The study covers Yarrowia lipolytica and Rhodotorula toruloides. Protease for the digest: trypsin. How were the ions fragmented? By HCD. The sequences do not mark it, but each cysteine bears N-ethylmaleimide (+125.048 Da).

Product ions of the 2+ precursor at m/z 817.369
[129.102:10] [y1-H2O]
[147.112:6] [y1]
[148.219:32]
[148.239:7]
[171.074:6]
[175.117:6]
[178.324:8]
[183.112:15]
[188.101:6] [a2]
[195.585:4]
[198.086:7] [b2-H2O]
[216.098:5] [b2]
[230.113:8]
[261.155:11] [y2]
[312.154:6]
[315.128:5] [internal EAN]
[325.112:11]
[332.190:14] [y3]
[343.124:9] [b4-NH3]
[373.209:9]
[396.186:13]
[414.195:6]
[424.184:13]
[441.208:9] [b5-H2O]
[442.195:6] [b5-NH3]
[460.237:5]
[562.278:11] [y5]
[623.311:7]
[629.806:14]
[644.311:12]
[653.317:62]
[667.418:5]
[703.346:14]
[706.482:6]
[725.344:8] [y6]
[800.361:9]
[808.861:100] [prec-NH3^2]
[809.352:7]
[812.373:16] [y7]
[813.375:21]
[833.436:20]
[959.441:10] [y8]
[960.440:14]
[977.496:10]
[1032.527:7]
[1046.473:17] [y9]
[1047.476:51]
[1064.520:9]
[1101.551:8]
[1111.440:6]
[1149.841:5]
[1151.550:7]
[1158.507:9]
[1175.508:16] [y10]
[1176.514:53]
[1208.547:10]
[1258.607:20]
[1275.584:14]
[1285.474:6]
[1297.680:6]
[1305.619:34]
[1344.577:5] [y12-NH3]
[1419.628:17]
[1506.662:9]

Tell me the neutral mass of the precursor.
1632.723 Da, i.e. (m/z − 1.00728) × 2.

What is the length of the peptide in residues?
15 residues.

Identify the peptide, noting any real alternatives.
QSGSVESFSYTEANK
Probability correct: 99%